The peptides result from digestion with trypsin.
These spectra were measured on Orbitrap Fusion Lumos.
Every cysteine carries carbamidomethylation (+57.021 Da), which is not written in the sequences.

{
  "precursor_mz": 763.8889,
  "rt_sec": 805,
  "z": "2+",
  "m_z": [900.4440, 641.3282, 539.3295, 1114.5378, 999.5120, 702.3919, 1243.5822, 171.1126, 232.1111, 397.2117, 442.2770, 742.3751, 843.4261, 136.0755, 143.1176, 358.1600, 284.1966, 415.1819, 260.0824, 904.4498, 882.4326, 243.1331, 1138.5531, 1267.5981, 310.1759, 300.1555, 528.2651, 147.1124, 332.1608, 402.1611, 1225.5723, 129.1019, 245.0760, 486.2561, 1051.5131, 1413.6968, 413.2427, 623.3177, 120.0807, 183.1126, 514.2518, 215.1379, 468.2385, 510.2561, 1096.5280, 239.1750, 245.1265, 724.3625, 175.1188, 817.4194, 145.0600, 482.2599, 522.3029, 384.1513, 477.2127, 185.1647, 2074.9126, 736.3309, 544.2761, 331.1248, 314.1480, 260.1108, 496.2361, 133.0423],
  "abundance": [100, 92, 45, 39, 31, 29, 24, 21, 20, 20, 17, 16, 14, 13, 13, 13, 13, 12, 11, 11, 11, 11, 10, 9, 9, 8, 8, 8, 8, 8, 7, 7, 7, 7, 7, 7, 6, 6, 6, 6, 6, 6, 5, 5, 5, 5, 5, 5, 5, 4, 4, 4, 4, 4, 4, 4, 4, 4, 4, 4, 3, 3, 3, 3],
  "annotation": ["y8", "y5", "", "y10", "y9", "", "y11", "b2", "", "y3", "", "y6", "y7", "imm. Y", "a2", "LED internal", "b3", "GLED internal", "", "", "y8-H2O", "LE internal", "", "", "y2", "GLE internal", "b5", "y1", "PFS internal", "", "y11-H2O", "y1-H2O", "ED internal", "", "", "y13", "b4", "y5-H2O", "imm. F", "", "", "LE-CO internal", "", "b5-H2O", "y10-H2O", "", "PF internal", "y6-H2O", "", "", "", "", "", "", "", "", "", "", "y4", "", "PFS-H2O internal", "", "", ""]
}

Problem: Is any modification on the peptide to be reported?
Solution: No modifications to list.

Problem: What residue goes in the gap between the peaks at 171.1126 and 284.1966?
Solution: The distance between the peaks is 113.0840, which fits the residue mass of leucine or isoleucine (L/I), 113.0841.

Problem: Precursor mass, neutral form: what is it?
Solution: Computed: 1525.763 Da. Method: (m/z − 1.00728) × 2.

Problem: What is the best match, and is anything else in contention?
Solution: LGLEDVGTTPFSYK, probability 0.99

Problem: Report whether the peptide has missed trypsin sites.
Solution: It has none.